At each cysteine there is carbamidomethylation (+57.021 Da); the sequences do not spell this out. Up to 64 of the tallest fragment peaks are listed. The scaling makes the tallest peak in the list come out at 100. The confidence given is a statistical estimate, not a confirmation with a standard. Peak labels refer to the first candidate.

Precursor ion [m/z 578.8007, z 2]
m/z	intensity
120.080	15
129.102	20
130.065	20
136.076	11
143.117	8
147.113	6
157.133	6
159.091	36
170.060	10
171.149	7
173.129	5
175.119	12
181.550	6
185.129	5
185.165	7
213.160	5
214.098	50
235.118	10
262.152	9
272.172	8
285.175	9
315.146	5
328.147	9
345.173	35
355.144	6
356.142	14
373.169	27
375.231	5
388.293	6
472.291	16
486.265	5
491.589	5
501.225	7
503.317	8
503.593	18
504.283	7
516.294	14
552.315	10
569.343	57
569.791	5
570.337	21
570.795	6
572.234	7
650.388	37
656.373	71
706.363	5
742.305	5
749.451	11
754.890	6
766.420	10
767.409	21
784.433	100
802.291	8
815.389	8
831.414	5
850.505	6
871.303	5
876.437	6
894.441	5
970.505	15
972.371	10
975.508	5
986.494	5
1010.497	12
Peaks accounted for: 159.091 -> imm W; 175.119 -> y1; 262.152 -> y2; 285.175 -> y5^2+; 315.146 -> internal WQ; 345.173 -> a2; 373.169 -> b2; 472.291 -> y4; 501.225 -> b3; 552.315 -> y5-17; 569.343 -> y5; 569.791 -> precursor-18^2+; 656.373 -> y6; 766.420 -> y7-18; 767.409 -> y7-17; 784.433 -> y7; 970.505 -> y8
Best match: WWQSPPLSR, probability 0.99
Modified residues: none
Theoretical neutral mass: 1155.5825 Da
Share of listed intensity explained: 49%
From protein: Laminin subunit alpha-5 (LAMA5, O15230)
Residues: 127-135
Measured neutral mass: 1155.587 Da
Residues the ladder does not order: P6-L7

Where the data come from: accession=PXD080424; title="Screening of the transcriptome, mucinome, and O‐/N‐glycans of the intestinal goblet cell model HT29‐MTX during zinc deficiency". The material is from Homo sapiens. Protease used: trypsin. Which instrument and fragmentation? Orbitrap Eclipse and HCD.